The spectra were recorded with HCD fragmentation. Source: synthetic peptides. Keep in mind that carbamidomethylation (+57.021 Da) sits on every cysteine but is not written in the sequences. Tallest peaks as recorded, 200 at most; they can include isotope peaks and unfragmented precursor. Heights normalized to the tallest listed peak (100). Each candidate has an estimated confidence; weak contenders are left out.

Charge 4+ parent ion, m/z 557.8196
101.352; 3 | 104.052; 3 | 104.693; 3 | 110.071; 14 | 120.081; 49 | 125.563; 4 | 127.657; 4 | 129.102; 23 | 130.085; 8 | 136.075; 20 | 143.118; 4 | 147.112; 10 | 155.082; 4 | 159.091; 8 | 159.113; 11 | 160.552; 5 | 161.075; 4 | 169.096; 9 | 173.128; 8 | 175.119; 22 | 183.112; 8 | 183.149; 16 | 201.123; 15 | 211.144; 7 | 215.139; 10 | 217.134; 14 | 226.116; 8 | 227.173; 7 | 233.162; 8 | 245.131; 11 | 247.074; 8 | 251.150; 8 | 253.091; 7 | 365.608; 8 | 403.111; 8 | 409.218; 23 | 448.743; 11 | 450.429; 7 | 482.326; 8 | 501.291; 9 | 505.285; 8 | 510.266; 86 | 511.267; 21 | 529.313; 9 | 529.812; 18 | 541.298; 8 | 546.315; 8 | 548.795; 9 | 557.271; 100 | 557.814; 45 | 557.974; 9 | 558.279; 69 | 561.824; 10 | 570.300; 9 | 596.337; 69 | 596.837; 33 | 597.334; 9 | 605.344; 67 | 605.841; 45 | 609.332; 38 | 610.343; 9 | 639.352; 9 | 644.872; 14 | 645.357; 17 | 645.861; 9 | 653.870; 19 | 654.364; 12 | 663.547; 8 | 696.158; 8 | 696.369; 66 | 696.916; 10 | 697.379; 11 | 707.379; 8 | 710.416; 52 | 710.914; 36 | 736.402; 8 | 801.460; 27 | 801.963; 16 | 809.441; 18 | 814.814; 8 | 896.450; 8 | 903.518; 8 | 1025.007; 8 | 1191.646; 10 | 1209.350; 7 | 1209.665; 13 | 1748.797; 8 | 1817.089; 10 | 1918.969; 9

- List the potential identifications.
  MLALSRHSLLSPLLSVTSFR (0.99)

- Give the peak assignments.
  y1 = 175.119 | y3 = 409.218 | y4 = 510.266 | y5 = 609.332 | y6 = 696.369 | y11²⁺ = 610.343 | b2 = 245.131 | b7 = 809.441 | b8²⁺ = 448.743 | b9²⁺ = 505.285 | b10²⁺ = 561.824 | b11 = 1209.665 | b11²⁺ = 605.344 | b12²⁺ = 653.870 | b13²⁺ = 710.416 | y9-H2O²⁺ = 501.291 | b11-H2O = 1191.646 | b11-H2O²⁺ = 596.337 | b12-H2O²⁺ = 644.872 | b12-NH3²⁺ = 645.357 | b15-H2O²⁺ = 801.460 | a2 = 217.134 | LS-CO internal = 173.128 | LS-H2O internal = 183.112 | PL-CO internal = 183.149 | LS internal = 201.123 | PL internal = 211.144 | LL internal = 227.173 | M immonium = 104.052 | H immonium = 110.071 | F immonium = 120.081 | y4 isotope = 511.267 | b11-H2O²⁺ isotope = 596.837 | b11-H2O²⁺ 2nd isotope = 597.334 | b11²⁺ isotope = 605.841 | b12-NH3²⁺ isotope = 645.861 | y6 isotope = 697.379 | b13²⁺ isotope = 710.914 | b15-H2O²⁺ isotope = 801.963

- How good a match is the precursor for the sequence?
  By calculation the m/z is 557.8200, which means an error of -0.8 ppm.

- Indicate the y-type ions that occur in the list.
  y1, y3, y4, y5, y6 and y11.

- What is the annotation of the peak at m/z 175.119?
  m/z 175.119, ion y1, the last residue (R), charge 1+.

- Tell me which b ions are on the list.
  b2, b7, b8, b9, b10, b11, b12 and b13.